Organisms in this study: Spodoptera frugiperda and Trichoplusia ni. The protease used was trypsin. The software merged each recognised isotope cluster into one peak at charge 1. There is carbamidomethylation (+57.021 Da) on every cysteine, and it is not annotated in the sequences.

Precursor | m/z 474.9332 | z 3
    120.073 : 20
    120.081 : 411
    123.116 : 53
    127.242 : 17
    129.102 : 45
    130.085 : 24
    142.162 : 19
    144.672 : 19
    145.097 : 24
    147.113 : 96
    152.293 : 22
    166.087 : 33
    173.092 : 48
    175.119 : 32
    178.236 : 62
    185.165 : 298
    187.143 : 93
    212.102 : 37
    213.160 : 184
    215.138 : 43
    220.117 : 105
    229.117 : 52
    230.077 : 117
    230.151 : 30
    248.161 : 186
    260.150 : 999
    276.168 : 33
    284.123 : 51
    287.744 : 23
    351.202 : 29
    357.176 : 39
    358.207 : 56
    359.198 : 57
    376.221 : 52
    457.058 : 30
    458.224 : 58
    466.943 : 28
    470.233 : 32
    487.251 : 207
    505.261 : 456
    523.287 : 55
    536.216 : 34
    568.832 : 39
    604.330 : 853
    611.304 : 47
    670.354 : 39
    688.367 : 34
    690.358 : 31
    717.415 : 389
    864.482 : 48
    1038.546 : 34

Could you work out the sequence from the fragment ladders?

Precursor m/z = 474.9332, charge = 3+, neutral mass = 1421.778 Da.

y ladder (C-terminus first), start = water + proton (19.018):
y1 147.113: +128.095 = K
y2 248.161: +101.048 = T
y3 376.221: +128.060 = Q
y4 505.261: +129.040 = E
y5 604.330: +99.069 = V
y6 717.415: +113.085 = L/I
y7 864.482: +147.067 = F
y9 1038.546: +174.064 = tentatively S + S
How far from the last y ion to MH+? 384.24 = an unread stretch

Reading, N- to C-terminus: [384.24][174.064]FLVEQTK (unresolved stretches are given as masses). Read L as L or I.

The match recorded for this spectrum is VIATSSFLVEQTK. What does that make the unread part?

VIAT weighs 384.237, for the gap of 384.24.
SS weighs 174.064, for the gap of 174.064.
The whole peptide comes to 1421.777 Da, against 1421.778 measured.

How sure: 99%
What each peak is:
604.330: y5
505.261: y4
120.081: imm. F
717.415: y6
185.165: a2
487.251: y4-18
248.161: y2
213.160: b2
147.113: y1
458.224: int. VEQT
358.207: y3-18
229.117: int. VE
376.221: y3
173.092: int. AT
864.482: y7
129.102: y1-18
357.176: int. VEQ
1038.546: y9
688.367: b7-18
230.151: y2-18
145.097: int. AT-28
130.085: y1-17